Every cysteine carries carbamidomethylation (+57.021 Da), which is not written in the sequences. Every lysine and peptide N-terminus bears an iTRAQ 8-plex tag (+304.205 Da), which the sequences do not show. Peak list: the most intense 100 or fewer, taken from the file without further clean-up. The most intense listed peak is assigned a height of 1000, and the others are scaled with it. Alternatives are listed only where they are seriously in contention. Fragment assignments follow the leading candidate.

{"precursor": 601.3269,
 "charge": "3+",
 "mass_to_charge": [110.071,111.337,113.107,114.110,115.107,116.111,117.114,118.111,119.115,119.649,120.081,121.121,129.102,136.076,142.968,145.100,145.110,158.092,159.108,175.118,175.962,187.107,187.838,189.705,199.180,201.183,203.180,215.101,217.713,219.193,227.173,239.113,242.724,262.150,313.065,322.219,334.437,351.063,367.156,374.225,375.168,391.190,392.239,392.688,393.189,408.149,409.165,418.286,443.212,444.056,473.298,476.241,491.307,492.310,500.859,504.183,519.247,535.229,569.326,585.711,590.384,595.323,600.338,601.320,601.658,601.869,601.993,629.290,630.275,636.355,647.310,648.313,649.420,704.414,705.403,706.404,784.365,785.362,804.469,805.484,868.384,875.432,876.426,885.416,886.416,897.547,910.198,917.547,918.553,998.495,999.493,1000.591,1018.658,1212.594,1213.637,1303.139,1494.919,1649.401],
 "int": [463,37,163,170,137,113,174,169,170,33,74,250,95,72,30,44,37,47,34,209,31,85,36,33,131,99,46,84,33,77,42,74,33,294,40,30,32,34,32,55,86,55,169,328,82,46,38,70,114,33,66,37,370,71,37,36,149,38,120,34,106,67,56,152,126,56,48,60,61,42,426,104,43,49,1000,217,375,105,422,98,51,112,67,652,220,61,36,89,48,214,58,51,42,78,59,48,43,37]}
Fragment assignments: 175.12 y1 +R, 262.15 y2 +S, 391.19 y3 +E, 519.25 y4 +Q, 647.31 y5 +Q, 784.37 y6 +H, 392.69 y6 2+, 885.42 y7 +T, 443.21 y7 2+, 998.50 y8 +I, 1212.59 y10 +DV, 392.24 b1 +S, 491.31 b2 +V, 590.38 b3 +V, 705.40 b4 +D, 804.47 b5 +V, 917.55 b6 +I, 158.09 y1-NH3, 629.29 y5-H2O, 630.28 y5-NH3, 868.38 y7-NH3, 473.30 b2-H2O, 1000.59 b7-H2O, 569.33 b8-H2O 2+, 595.32 parent-H2O 3+, 601.32 parent 3+, 187.11 int(VD-CO), 215.10 int(VD), 239.11 int(TH), 110.07 immonium H, 113.11 reporter, 114.11 reporter, 115.11 reporter, 116.11 reporter, 117.11 reporter, 118.11 reporter, 119.12 reporter, 121.12 reporter, 393.19 y6 2+ 13C, 492.31 b2 13C, 601.66 parent 3+ 13C, 601.99 parent 3+ 13C2, 648.31 y5 13C, 706.40 b4 13C, 785.36 y6 13C, 805.48 b5 13C, 886.42 y7 13C, 918.55 b6 13C, 999.49 y8 13C
Proposed sequence: SVVDVITHQQESR
ID confidence: 0.99
Alternative assignments: -
Elemental formula: C69[13C]7H128N23[15N]O26
Calculated mass: 1800.9637 Da
Explained intensity: 79%
Neutral mass: 1800.959 Da
Order taken from the database: none

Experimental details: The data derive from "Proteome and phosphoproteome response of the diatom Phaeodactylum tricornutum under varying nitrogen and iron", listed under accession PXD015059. The material is from Phaeodactylum tricornutum. The diatom Phaeodactylum tricornutum was grown under varying iron levels over a diel cycle, or under short-term nitrogen changes with different nitrogen sources. The proteome and phosphoproteome were profiled with iTRAQ labelling to find phosphorylation changes tied to nutrient status. Recorded for this sample: material: cells; fraction: fraction 2. The spectra were recorded on LTQ Orbitrap Velos.